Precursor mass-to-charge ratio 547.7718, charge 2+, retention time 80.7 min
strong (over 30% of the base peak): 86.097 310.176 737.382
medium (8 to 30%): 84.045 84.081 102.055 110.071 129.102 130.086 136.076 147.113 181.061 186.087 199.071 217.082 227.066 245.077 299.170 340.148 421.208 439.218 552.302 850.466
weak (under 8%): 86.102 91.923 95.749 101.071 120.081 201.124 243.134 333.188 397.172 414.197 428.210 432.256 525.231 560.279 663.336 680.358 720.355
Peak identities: 147.11 (y1), 310.18 (y2), 439.22 (y3), 552.30 (y4), 680.36 (y5), 737.38 (y6), 850.47 (y7), 245.08 (b2), 129.10 (y1-H2O), 130.09 (y1-NH3), 421.21 (y3-H2O), 663.34 (y5-NH3), 720.36 (y6-NH3), 227.07 (b2-H2O), 340.15 (b3-H2O), 397.17 (b4-H2O), 525.23 (b5-H2O), 102.06 (a1), 217.08 (a2), 186.09 (internal GQ), 243.13 (internal LE), 299.17 (internal LGQ), 414.20 (internal DLGQ), 428.21 (internal GQLE), 84.05 (immonium E-H2O), 84.08 (immonium K-NH3), 86.10 (immonium L/I), 101.07 (immonium Q), 136.08 (immonium Y)
Best match: EDLGQLEYK (confidence 99%)
Calculated monoisotopic mass: 1093.5292 Da
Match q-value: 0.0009
Source protein: Transcription termination factor 4, mitochondrial (MTERF4, Q7Z6M4)
Position in protein: 225-233
Species: Homo sapiens
Neutral mass: 1093.529 Da
Order not shown by the fragments: E1-D2

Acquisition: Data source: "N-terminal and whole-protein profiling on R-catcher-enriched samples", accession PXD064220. The biological source of the sample is Homo sapiens. Recorded for this sample: material: cell line lysate, R-catcher-enriched proteins; treatment: R-catcher pull-down (N-terminal arginylation binder); extract: whole-protein tryptic digest, high-pH RPLC fractionated; fraction: high-pH fraction 10. The digestion used trypsin. For these measurements the instrument was Q Exactive and fragmentation was done by HCD.